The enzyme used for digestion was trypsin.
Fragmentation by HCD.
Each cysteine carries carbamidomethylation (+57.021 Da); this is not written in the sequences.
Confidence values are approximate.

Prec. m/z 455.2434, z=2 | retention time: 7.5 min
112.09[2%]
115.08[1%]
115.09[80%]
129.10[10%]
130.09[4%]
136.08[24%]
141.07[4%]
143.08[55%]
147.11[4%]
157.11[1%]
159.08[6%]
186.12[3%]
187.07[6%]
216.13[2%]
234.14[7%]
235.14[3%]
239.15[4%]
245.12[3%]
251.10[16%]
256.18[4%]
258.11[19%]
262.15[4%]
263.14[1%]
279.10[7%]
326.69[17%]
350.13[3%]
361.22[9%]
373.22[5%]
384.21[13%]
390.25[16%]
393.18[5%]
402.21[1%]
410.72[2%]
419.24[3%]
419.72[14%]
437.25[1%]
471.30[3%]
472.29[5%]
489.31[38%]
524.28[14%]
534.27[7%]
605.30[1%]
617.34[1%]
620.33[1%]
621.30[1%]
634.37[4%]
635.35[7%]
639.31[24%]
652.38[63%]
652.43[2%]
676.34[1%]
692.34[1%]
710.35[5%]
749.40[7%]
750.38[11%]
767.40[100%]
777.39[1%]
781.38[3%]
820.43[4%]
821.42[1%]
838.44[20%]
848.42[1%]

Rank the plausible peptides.
AADYVRSK
Match confidence: confident, 99%

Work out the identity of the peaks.
y_1 (147.11); y_2 (234.14); y_3 (390.25); y_4 (489.31); y_5 (652.38); y_5 2+ (326.69); y_6 (767.40); y_6 2+ (384.21); y_7 (838.44); y_7 2+ (419.72); b_2 (143.08); b_3 (258.11); b_6 (676.34); y_1-H2O (129.10); y_1-NH3 (130.09); y_2-H2O (216.13); y_3-NH3 (373.22); y_4-H2O (471.30); y_4-NH3 (472.29); y_5-H2O (634.37); y_5-NH3 (635.35); y_6-H2O (749.40); y_6-NH3 (750.38); y_7-H2O (820.43); y_7-NH3 (821.42); y_7-H2O 2+ (410.72); a_2 (115.09); int. AD-CO (159.08); int. AD (187.07); int. YV-CO (235.14); int. DY-CO (251.10); int. VR (256.18); int. YV (263.14); int. DY (279.10); int. ADY (350.13); int. YVR (419.24); int. DYVR (534.27); imm R-NH3 (112.09); imm Y (136.08)

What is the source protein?
Mitochondrial pyruvate carrier 1 (Mpc1, P63030), residues 9 to 16.